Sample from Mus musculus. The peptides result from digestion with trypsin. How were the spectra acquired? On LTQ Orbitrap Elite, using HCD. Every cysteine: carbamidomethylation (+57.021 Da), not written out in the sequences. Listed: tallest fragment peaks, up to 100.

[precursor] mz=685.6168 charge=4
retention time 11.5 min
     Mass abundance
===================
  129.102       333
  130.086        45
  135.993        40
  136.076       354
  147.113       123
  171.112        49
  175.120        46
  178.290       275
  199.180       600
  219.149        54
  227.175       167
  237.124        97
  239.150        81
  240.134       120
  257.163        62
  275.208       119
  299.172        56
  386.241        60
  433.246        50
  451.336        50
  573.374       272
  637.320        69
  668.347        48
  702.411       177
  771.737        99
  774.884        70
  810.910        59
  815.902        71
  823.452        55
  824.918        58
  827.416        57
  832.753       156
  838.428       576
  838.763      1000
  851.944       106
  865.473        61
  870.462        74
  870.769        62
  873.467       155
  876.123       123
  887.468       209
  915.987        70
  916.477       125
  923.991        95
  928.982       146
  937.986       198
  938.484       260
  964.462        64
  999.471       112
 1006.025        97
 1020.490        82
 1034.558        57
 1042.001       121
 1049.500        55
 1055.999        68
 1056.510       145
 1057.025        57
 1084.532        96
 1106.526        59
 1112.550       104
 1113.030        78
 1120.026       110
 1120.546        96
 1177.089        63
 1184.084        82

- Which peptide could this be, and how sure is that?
  LIAEGTAPRRPQPEEGATYEGIQKK
Reliability: 0.99

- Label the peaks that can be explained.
  147.113 is y1 | 275.208 is y2 | 573.374 is y5 | 702.411 is y6 | 865.473 is y7 | 433.246 is y7 2+ | 915.987 is y16 2+ | 771.737 is y21 3+ | 838.428 is y23 3+ | 876.123 is y24 3+ | 227.175 is b2 | 823.452 is b15 2+ | 851.944 is b16 2+ | 887.468 is b17 2+ | 937.986 is b18 2+ | 1112.550 is b21 2+ | 129.102 is y1-H2O | 130.086 is y1-NH3 | 386.241 is y3-NH3 | 928.982 is b18-H2O 2+ | 199.180 is a2 | 171.112 is internal-GI | 257.163 is internal-QK | 299.172 is internal-GIQ | 136.076 is imm. Y | 838.763 is y23 3+ 13C | 938.484 is b18 2+ 13C

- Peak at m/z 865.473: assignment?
  m/z 865.473 is due to y7, that is, the last 7 residues (YEGIQKK), charge 1+.

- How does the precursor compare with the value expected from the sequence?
  Theoretical m/z 685.6161; mass error +1.1 ppm.

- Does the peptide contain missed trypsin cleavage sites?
  The count is 2, after R9 and K24.